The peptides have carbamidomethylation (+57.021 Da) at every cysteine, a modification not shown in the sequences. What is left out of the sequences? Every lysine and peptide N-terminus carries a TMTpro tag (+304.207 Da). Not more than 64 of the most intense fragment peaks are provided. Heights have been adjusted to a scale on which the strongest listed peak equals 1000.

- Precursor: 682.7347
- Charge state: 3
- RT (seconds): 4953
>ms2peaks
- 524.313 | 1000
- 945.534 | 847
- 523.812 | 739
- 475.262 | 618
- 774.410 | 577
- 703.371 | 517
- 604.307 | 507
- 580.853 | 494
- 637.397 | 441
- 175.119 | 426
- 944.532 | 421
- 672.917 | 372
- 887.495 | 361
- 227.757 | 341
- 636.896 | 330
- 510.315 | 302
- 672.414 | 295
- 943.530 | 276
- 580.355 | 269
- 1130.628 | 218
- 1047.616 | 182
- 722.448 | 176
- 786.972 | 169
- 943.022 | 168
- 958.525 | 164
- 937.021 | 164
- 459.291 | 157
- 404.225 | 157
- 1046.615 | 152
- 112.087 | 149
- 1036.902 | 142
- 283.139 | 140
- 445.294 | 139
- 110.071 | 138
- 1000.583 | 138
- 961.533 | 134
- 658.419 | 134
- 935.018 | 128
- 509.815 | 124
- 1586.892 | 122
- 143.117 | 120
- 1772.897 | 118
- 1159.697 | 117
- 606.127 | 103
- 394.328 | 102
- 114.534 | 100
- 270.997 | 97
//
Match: RLTLEELLAVEAGATR
Reliability: almost certain
Mods: only the fixed ones; Elemental formula: C83[13C]7H157N23[15N]2O28; Monoisotopic mass: 2045.1805 Da; Bond coverage: 9 of 15; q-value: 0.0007; Protein match: U8 snoRNA-decapping enzyme (NUDT16, Q96DE0); Location: 114-129; Organism: Homo sapiens; Residues the ladder does not order: R1-E5, G13-T15
Peak labels: imm R-NH3 (112.087) | y1 (175.119) | y4 (404.225) | b5(2+) (459.291) | y5 (475.262) | b6(2+) (523.812) | b7(2+) (580.355) | y6 (604.307) | b8(2+) (636.896) | b8(2+)+i (637.397) | b3-NH3 (658.419) | b9(2+) (672.414) | b9(2+)+i (672.917) | y7 (703.371) | y8 (774.410) | y9 (887.495) | y10 (1000.583) | b6 (1046.615) | b6+i (1047.616) | b7 (1159.697)

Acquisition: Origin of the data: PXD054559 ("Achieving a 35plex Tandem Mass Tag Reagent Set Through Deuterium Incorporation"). The origin of the sample is Homo sapiens. Sample conditions: material: cells. Digested with trypsin. Peptides were fragmented with HCD.